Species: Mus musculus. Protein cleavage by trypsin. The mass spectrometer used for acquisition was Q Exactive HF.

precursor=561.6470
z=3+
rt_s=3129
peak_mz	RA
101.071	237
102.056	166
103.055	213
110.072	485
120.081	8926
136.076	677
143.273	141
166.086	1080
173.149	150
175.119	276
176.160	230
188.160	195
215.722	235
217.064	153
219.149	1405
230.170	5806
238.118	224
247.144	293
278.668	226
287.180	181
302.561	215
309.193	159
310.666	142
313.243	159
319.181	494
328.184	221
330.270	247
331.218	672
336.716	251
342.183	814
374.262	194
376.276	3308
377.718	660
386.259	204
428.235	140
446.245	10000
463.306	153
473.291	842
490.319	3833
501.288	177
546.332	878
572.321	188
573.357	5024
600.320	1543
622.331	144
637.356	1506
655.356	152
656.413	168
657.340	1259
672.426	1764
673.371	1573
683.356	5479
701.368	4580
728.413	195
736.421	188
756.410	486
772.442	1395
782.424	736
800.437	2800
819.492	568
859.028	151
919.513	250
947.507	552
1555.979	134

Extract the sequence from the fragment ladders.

The precursor is at m/z 561.6470, its charge is 3+, and its neutral mass is 1681.919 Da.

The y-ion series, read from the C-terminus, with a start of 19.018 (water plus a proton):
y1 376.276: +357.258 = K(+229.16)
y2 490.319: +114.043 = N
y3 637.356: +147.037 = M(+15.99)
y4 736.421: +99.065 = V
Spacing between the final y ion and MH+: 946.51 = an unresolved gap

The b ions, taken from the N-terminus, build up from a proton (1.007):
b1 331.218: +330.211 = T with the terminal +229.16
b2 446.245: +115.027 = D
b4 600.320: +154.075 = a gap consistent with G + P
b5 701.368: +101.048 = T
b6 800.437: +99.069 = V
b7 947.507: +147.070 = F

Putting the steps together: (tmt)-TD[154.075 Da]TVFVM(ox)NK(tmt). This is not a full sequence.

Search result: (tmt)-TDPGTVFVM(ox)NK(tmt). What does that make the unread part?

PG weighs 154.074, for the gap of 154.075.
Calculated mass 1681.911 Da; observed 1681.919 Da.

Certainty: high
Peak assignments: 120.081 imm. F, 219.149 VF-CO internal, 230.170 cleaved tag, 247.144 VF internal, 287.180 y3-CH4SO(2+), 310.666 y3-NH3(2+), 319.181 y3(2+), 331.218 b1, 376.276 y1, 428.235 b2-H2O, 446.245 b2, 473.291 y2-NH3, 490.319 y2, 572.321 a4, 573.357 y3-CH4SO, 600.320 b4, 637.356 y3, 672.426 y4-CH4SO, 673.371 a5, 683.356 b5-H2O, 701.368 b5, 736.421 y4, 772.442 a6, 782.424 b6-H2O, 800.437 b6, 819.492 y5-CH4SO, 919.513 a7, 947.507 b7